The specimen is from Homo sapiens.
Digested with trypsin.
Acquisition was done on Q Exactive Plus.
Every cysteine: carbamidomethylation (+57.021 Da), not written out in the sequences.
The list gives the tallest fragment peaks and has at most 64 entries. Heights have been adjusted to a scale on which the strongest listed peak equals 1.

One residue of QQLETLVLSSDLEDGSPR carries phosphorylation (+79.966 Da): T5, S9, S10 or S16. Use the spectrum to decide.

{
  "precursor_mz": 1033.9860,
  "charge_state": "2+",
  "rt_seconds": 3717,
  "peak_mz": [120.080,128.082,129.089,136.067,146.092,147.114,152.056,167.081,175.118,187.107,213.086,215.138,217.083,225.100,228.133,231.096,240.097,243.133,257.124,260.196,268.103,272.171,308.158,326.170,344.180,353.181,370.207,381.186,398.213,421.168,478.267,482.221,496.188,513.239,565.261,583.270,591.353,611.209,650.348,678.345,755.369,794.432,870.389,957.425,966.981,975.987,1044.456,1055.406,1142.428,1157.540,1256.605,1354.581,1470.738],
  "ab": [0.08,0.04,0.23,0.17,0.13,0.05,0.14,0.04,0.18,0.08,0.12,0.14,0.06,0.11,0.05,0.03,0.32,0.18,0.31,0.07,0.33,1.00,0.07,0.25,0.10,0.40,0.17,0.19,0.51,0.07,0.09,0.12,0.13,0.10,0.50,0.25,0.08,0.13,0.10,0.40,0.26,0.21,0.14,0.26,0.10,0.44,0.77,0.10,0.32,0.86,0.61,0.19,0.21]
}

The modification is placed on S16, which gives QQLETLVLSSDLEDGS[+79.9663]PR. On the basis of y4 at 496.188 and y5 at 611.209, the site that fits is S16, not S10. S16, not S9, is consistent with y4 at 496.188, y5 at 611.209 and y9 at 1055.406. ion(s): y4 at 496.188, y10 at 1142.428 and y12 at 1354.581 | fits: S16 | does not fit: T5.

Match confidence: 0.99
Explained peaks:
* 175.118 = y1
* 213.086 = ET-H2O internal
* 215.138 = TL internal
* 231.096 = ET internal
* 240.097 = b2-NH3
* 243.133 = LE internal
* 257.124 = b2
* 272.171 = y2
* 326.170 = LET-H2O internal
* 344.180 = LET internal
* 353.181 = b3-NH3
* 370.207 = b3
* 398.213 = y4-H3PO4
* 482.221 = b4-NH3
* 496.188 = y4
* 513.239 = y5-H3PO4
* 583.270 = b5-NH3
* 611.209 = y5
* 755.369 = y7-H3PO4
* 794.432 = b7-H2O
* 870.389 = y8-H3PO4
* 957.425 = y9-H3PO4
* 1044.456 = y10-H3PO4
* 1055.406 = y9
* 1142.428 = y10
* 1157.540 = y11-H3PO4
* 1256.605 = y12-H3PO4
* 1354.581 = y12
* 1470.738 = y14-H3PO4